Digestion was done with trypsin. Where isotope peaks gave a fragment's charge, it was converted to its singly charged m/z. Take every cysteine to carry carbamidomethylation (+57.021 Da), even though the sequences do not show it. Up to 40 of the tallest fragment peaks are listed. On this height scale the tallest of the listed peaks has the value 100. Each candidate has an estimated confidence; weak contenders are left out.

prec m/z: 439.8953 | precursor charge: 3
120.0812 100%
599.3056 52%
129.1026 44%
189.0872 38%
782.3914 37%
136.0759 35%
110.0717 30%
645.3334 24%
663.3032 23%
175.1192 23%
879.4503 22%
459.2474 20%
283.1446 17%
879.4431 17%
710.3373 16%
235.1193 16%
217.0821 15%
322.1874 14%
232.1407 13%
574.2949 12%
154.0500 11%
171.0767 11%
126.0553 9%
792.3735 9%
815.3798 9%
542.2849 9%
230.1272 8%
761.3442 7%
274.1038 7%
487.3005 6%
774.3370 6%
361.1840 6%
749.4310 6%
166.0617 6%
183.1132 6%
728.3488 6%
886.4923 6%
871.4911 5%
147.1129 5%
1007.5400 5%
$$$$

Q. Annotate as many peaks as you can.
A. y1 (175.1192), y2 (232.1407), y3 (361.1840), y5 (574.2949), y6 (645.3334), y7 (782.3914), y8 (879.4431), y9 (1007.5400), a2 (283.1446), internal-PH (235.1193), immonium H (110.0717), immonium F (120.0812), immonium Y (136.0759)

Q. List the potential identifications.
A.
- FYKPHANVEGR 0.99

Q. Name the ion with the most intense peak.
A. The identity of the m/z 120.0812 peak is immonium F: the immonium ion of phenylalanine.

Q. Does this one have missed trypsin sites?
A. Missed cleavages: none.

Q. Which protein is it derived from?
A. RNA helicase (LOC118273842, A0A9R0ENI8, Spodoptera frugiperda), residues 195 to 205 (shared; other genes: 1).